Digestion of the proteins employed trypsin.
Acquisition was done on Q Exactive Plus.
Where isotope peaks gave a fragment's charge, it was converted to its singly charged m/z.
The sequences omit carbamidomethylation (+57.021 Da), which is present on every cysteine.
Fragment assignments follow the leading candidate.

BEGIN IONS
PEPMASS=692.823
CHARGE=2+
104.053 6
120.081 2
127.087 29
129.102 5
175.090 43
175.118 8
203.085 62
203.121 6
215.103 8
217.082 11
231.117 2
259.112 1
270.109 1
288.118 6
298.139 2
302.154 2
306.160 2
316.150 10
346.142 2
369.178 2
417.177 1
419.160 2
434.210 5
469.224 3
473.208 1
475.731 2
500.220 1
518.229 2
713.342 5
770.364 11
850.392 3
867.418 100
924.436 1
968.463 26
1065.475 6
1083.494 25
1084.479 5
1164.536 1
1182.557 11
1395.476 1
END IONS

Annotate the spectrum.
{"y1+ +R": 175.12, "y2+ +M": 306.16, "y3+ +Y": 469.22, "y5+ +PF": 713.34, "y6+ +G": 770.36, "y7+ +P": 867.42, "y7++": 434.21, "y8+ +T": 968.46, "y9+ +D": 1083.49, "y10+ +V": 1182.56, "b2+ +AM": 203.09, "b3+ +V": 302.15, "b4+ +D": 417.18, "b5+ +T": 518.23, "y7-NH3+": 850.39, "y8-H2O++": 475.73, "y9-H2O+": 1065.48, "y10-H2O+": 1164.54, "b5-H2O+": 500.22, "a2+": 175.09, "int. MV-CO": 203.12, "int. VD": 215.10, "int. DT": 217.08, "int. MV": 231.12, "int. VDT-H2O": 298.14, "int. VDT": 316.15, "int. MVD": 346.14, "imm. M": 104.05, "imm. F": 120.08}

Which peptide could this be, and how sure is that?
#1 AMVDTPGPFYMR | confident, 99%